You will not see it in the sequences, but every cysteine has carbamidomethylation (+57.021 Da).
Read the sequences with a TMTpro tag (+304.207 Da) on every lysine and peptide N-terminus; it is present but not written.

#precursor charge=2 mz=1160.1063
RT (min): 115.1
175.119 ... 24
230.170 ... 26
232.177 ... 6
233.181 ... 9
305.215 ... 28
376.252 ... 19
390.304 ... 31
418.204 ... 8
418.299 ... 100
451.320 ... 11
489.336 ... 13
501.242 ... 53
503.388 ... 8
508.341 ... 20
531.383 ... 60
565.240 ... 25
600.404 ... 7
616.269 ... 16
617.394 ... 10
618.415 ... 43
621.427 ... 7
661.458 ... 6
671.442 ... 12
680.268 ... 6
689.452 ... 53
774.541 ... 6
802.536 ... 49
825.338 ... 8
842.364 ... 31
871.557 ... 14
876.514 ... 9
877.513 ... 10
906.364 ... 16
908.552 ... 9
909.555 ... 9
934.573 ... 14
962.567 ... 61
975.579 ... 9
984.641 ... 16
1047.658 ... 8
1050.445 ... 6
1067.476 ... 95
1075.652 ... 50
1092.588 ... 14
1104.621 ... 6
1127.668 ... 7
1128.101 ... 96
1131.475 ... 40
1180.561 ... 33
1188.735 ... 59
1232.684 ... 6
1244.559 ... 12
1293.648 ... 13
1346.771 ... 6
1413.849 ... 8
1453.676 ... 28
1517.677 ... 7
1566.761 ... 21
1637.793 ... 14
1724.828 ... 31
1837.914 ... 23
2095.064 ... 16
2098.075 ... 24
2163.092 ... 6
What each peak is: b1 at 418.30; parent-CH4SO++ at 1128.10; y9-CH4SO at 1067.48; b6 at 962.57; b2 at 531.38; b8 at 1188.74; y4-CH4SO at 501.24; b4 at 689.45; b7 at 1075.65; b5 at 802.54; b3 at 618.42; y9 at 1131.48; y10-CH4SO at 1180.56; y7-CH4SO at 842.36; a1 at 390.30; y15-CH4SO at 1724.83; whole tag at 305.22; y12-CH4SO at 1453.68; y4 at 565.24; y1 at 175.12; y16-CH4SO at 1837.91; y13-CH4SO at 1566.76; y7 at 906.36; y5-CH4SO at 616.27; y14-CH4SO at 1637.79; a6 at 934.57; y11-CH4SO at 1293.65; y10 at 1244.56; b4-H2O at 671.44; b10 at 1413.85; y3 at 418.20; a2 at 503.39; a7 at 1047.66; b3-H2O at 600.40; y12 at 1517.68; y5 at 680.27; a4 at 661.46; a5 at 774.54
Possible peptides:
1. LLSALCILPQPEDM(+15.99)NER [99%]
Chemical formula: C93[13C]7H168N24[15N]2O32S2
Calculated mass: 2318.1935 Da
Intensity explained: 80%
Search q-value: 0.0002
Source protein: Protein diaphanous homolog 1 (DIAPH1, O60610)
Protein positions: 262-278
Species: Homo sapiens
Observed mass: 2318.198 Da

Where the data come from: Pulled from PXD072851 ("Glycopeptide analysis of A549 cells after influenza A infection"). Experimental condition: organism: Homo sapiens; influenza A virus; strain: A549; material: cells; fraction: F14. Protease: trypsin. Fragmentation = HCD.